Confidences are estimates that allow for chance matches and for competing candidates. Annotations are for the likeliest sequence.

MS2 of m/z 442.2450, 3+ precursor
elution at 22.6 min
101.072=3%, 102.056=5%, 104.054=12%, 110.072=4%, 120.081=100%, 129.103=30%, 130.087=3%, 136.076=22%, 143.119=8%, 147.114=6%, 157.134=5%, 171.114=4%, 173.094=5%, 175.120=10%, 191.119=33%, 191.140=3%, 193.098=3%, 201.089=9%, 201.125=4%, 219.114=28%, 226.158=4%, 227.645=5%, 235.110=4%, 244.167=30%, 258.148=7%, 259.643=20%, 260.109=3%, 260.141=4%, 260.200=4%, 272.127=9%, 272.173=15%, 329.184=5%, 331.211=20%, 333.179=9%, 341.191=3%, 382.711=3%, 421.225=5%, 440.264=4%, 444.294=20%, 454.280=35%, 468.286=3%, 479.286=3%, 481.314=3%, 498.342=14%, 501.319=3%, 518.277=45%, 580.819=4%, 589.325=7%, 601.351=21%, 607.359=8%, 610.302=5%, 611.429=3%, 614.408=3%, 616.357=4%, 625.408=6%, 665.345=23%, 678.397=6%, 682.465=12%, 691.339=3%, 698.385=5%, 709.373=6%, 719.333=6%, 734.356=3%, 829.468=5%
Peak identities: {"147.114": "y1 +K", "244.167": "y2 +P", "616.357": "y5 +MQI", "829.468": "y7 +NV", "479.286": "y8++ +K", "589.325": "y10++ +GY", "610.302": "b5", "709.373": "b6 +V", "129.103": "y1-H2O", "130.087": "y1-NH3", "226.158": "y2-H2O", "468.286": "y4-NH3", "698.385": "y6-NH3", "580.819": "y10-NH3++", "101.072": "imm Q", "104.054": "imm M", "120.081": "imm F", "136.076": "imm Y"}
Ranked matches:
1. FGYKNVMQIPK | 0.99
PTMs: none
Precursor mass error: +9.2 ppm
Intensity explained: 36%
Source protein: Large ribosomal subunit protein uL5 (rplE, A0A8S0VVW0)
Protein positions: 20-30
Protein's organism: Acididesulfobacillus acetoxydans
Observed mass: 1323.713 Da
Order not shown by the fragments: G2-Y3, M7-I9

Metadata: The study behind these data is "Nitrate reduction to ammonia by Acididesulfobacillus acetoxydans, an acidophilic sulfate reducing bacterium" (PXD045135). This one is from Acididesulfobacillus acetoxydans. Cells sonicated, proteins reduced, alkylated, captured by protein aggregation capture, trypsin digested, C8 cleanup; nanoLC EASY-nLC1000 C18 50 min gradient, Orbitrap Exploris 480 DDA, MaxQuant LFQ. Sample conditions: strain: DSM 29876; material: cells; medium: anoxic basal medium with glycerol and yeast extract; time: mid-exponential phase; treatment: sulfate as electron acceptor (20 mM sulfate). Cleavage enzyme: trypsin. Acquisition: HCD on Orbitrap Exploris 480.